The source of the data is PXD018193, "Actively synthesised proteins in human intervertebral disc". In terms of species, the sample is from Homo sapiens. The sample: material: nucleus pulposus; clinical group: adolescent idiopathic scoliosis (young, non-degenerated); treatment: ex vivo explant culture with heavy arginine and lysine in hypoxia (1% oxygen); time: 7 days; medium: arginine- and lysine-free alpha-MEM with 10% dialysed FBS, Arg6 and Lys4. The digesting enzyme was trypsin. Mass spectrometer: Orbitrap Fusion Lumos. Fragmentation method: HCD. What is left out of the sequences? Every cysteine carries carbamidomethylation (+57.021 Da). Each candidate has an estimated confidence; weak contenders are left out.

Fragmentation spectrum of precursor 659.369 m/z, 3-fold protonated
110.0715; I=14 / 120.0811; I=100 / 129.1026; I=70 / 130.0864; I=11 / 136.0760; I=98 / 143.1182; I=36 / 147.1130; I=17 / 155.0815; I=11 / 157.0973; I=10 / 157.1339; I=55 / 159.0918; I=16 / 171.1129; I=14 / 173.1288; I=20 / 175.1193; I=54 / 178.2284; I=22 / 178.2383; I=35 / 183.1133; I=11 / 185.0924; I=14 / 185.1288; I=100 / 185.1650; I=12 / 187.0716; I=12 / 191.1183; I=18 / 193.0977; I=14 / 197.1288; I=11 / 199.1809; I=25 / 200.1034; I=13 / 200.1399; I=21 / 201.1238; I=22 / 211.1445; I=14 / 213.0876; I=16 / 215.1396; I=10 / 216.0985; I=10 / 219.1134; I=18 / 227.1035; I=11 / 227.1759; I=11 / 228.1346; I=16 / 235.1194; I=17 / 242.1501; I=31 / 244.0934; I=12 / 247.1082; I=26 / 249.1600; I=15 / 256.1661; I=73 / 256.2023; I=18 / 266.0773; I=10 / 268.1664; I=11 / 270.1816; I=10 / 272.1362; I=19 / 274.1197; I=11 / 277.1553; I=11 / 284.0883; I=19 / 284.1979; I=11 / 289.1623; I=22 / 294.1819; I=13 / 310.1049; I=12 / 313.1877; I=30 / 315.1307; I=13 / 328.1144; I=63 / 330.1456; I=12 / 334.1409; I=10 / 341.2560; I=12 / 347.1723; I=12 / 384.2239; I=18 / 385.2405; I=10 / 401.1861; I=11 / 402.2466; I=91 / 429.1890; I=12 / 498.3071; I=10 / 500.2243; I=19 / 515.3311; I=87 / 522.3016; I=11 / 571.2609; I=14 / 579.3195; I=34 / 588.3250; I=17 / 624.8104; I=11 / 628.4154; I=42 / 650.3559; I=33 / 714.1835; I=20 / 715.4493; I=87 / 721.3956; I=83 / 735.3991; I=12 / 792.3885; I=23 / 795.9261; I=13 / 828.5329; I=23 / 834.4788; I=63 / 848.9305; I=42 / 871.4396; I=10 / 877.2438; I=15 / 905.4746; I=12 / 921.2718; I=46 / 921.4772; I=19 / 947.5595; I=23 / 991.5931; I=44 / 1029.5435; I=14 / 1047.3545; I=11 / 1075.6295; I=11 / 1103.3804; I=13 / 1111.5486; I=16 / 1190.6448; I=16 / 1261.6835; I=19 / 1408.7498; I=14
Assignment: IAALQAFADQLIAAGHYAK[+4.0251] (confidence 99%)
Modifications: a SILAC label on K19
Formula: C91H138[2H]4N24O25
Explained intensity: 35%
Bonds covered: 13 of 18
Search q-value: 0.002
Taxon: Homo sapiens
Neutral mass: 1975.085 Da
Labelled peaks:
mz,ion
120.0811,immonium F
185.1288,b2
136.0760,immonium Y
721.3956,y7
256.1661,b3
834.4788,y8
157.1339,a2
579.3195,y5
650.3559,y6
313.1877,internal-ALQ
947.5595,y9
1261.6835,y12
384.2239,internal-AALQ
1190.6448,y11
1408.7498,y13
110.0715,immonium H
1029.5435,b10
315.1307,internal-ADQ
200.1034,internal-AAG
795.9261,y15-NH3^2
347.1723,internal-QAF
429.1890,internal-AGHY
1075.6295,y10
522.3016,y4
385.2405,y3
334.1409,internal-FAD